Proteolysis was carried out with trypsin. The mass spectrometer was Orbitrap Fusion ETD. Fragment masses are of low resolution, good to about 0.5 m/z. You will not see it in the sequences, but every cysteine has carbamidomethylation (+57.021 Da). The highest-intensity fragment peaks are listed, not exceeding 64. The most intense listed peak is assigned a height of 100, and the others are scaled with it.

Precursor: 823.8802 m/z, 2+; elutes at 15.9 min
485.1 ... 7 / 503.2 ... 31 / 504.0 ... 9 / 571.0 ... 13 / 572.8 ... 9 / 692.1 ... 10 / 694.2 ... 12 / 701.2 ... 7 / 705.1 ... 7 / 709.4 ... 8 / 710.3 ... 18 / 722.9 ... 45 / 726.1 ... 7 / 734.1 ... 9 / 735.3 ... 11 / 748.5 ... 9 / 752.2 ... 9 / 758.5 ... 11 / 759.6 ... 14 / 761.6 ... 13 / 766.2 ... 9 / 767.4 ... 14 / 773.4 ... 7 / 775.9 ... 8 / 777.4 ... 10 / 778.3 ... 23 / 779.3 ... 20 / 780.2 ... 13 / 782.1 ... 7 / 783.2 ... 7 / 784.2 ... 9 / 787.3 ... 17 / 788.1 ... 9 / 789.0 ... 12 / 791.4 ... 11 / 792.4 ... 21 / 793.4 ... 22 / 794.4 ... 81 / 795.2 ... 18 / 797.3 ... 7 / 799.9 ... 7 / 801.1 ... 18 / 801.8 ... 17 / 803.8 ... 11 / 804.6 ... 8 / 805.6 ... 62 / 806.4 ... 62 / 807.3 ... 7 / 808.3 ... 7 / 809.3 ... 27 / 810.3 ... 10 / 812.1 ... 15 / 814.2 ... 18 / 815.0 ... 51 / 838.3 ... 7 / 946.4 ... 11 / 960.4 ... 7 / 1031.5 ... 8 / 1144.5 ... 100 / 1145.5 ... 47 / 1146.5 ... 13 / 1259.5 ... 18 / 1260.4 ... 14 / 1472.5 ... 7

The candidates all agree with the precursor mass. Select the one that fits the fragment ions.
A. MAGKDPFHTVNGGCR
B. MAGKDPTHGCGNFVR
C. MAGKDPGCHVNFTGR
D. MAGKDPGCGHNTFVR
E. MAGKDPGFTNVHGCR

MAGKDPTHGCGNFVR, choice B. For the b and y ions, the match counts are 8 for A, 13 for B, 8 for C, 9 for D and 9 for E.

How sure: secure, 99%
Explained peaks: 752.2: y6; 809.3: y7; 946.4: y8; 1144.5: y10; 572.8: y10^2+; 1259.5: y11; 694.2: y12^2+; 722.9: y13^2+; 758.5: y14^2+; 503.2: b5; 701.2: b7; 838.3: b8; 1472.5: b14; 735.3: y6-17; 485.1: b5-18; 815.0: p-18^2+; 504.0: b5 M+1; 810.3: y7 M+1; 1145.5: y10 M+1; 1260.4: y11 M+1